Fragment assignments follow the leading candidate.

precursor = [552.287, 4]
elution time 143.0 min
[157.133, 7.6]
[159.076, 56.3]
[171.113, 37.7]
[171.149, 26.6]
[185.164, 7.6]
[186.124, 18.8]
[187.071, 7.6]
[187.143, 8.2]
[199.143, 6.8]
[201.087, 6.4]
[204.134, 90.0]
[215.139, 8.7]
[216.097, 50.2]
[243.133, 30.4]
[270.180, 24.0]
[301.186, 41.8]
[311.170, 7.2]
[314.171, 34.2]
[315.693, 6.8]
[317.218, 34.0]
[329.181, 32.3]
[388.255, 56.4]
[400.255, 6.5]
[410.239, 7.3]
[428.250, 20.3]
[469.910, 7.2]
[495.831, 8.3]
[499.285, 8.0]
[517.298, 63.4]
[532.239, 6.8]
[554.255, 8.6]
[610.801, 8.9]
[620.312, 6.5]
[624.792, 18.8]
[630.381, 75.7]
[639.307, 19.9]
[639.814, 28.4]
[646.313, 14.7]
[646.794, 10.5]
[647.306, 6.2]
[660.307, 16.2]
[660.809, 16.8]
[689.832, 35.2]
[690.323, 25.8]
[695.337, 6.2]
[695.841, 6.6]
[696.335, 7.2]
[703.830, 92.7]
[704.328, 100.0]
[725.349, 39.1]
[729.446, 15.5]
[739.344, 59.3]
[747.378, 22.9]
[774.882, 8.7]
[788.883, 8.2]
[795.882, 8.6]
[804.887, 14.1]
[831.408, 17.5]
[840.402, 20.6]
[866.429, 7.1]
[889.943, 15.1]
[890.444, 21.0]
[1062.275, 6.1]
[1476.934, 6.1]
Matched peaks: y2 +GK = 204.134, y3 +I = 317.218, y4 +A = 388.255, y5 +E = 517.298, y6 +L = 630.381, y6 2+ = 315.693, y7 +V = 729.446, y16 2+ = 804.887, y17 2+ +A = 840.402, y18 2+ +V = 889.943, b2 +SA = 159.076, b3 +G = 216.097, b4 +I = 329.181, b5 +V = 428.250, y2-H2O = 186.124, y5-H2O = 499.285, y16-H2O 2+ = 795.882, y17-H2O 2+ = 831.408, b4-H2O = 311.170, b5-H2O = 410.239, a4 = 301.186, a5 = 400.255, internal-GIV = 270.180, internal-LEA = 314.171, y18 2+ isotope = 890.444
Best hit: SAGIVVADSPATLGEAVLEAIGK and a calcium ion in place of two protons (+37.947 Da), position not fixed by the fragments
Chance of being right: 90%
Runners-up: none in contention
Protein: Succinate--CoA ligase [ADP-forming] subunit alpha (sucD, Q5LXC5)
Residues: 272-294
Organism: Ruegeria pomeroyi

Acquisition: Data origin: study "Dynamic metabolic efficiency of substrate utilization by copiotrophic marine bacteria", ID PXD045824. Species in the dataset: Alteromonas macleodii and Ruegeria pomeroyi DSS-3. Sample details: strain: DSS-3; material: cells; medium: acetate. The digest was prepared with trypsin. Spectrometer: Orbitrap Fusion.